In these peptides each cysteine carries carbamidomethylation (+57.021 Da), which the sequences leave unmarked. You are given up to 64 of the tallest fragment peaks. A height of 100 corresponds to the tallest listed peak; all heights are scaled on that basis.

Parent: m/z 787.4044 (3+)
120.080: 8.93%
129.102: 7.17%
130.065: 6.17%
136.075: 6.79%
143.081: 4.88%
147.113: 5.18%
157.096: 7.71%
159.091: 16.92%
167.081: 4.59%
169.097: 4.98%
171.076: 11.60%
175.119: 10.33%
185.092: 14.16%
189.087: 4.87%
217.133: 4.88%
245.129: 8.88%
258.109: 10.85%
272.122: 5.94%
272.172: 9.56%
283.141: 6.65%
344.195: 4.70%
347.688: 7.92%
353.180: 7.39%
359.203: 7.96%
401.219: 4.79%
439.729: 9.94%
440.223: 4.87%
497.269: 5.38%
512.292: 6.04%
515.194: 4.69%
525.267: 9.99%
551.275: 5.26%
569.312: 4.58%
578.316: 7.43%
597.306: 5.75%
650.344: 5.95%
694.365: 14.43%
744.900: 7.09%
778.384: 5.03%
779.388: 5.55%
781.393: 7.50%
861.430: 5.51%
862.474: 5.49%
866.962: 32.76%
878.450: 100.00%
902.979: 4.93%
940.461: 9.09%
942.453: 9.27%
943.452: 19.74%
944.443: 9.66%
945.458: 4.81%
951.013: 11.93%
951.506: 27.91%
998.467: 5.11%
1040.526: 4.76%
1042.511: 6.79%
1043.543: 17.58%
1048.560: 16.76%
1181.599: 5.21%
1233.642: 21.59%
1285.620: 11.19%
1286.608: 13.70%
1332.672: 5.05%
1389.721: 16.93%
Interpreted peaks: y1 (175.119), y2 (272.172), y3 (359.203), y5 (597.306), y6 (694.365), y6(2+) (347.688), y7 (781.393), y8 (878.450), y8(2+) (439.729), y10 (1048.560), y12 (1233.642), y14 (1389.721), y15(2+) (744.900), y17(2+) (866.962), y19(2+) (951.013), b2 (189.087), y8-17 (861.430), b2-18 (171.076), b3-18 (258.109), int. VG-28 (129.102), int. VG (157.096), int. SP-18 (167.081), int. PA (169.097), int. SP (185.092), int. PF-28 (217.133), int. PF (245.129), int. SSP (272.122), int. PFV (344.195), int. PSPA (353.180), int. PFVG (401.219), int. PAPFV (512.292), int. PAPFVG (569.312), Imm-F (120.080)
Ranking:
1. TSSPSPAPFVGVGQGLPSPTHSPR: very high
PTMs: none; Elemental formula: C104H162N30O33; Theoretical neutral mass: 2359.1921 Da; Precursor mass error: -0.3 ppm; Explained intensity: 61%; Backbone bonds with an ion: 14 of 23; Observed mass: 2359.191 Da

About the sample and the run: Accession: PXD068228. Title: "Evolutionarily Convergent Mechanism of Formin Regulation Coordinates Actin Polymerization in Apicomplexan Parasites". Sample organism: Toxoplasma gondii ME49. Recorded for this sample: strain: ME49; extract: in-gel tryptic digest. The proteins were cleaved with trypsin. The spectra were recorded on Orbitrap Eclipse.